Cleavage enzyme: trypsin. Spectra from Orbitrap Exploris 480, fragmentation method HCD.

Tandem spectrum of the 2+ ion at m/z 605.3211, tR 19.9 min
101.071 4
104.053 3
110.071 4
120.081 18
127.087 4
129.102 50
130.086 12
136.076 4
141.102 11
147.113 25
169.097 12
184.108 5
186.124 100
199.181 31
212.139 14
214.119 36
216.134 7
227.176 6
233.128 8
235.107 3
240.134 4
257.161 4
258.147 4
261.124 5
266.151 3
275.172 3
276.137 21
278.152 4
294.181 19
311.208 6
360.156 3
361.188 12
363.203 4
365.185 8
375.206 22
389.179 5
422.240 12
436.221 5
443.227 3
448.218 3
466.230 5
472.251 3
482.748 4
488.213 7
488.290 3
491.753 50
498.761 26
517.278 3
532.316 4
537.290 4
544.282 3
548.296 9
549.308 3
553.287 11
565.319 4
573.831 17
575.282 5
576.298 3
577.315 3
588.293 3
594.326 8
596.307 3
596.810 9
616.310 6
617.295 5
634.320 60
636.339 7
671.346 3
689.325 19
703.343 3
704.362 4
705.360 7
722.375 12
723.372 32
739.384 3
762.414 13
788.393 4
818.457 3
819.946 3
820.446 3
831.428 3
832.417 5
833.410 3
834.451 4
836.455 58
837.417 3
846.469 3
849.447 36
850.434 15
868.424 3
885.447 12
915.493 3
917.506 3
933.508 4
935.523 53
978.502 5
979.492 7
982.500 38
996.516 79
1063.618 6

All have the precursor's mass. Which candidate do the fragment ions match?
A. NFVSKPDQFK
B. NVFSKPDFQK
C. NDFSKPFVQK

Final answer: B, NVFSKPDFQK. Ion matches (b and y): 10 for A, 13 for B and 4 for C.

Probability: 99%
Fragment ions:
ion	m/z
imm Q	101.07
imm F	120.08
y1-H2O	129.10
y1-NH3	130.09
y1	147.11
a2	186.12
b2	214.12
internal-SK	216.13
internal-FS	235.11
y2-H2O	257.16
y2-NH3	258.15
y2	275.17
internal-PDF	360.16
b3	361.19
internal-FSK	363.20
y3	422.24
b4	448.22
internal-PDFQ	488.21
y8(2+)	498.76
y9(2+)	548.30
precursor-H2O(2+)	596.31
precursor-NH3(2+)	596.81
y5-H2O	616.31
y5-NH3	617.30
y5	634.32
y6	762.41
b7	788.39
y7-NH3	832.42
y7	849.45
y8-H2O	978.50
y8-NH3	979.49
y8	996.52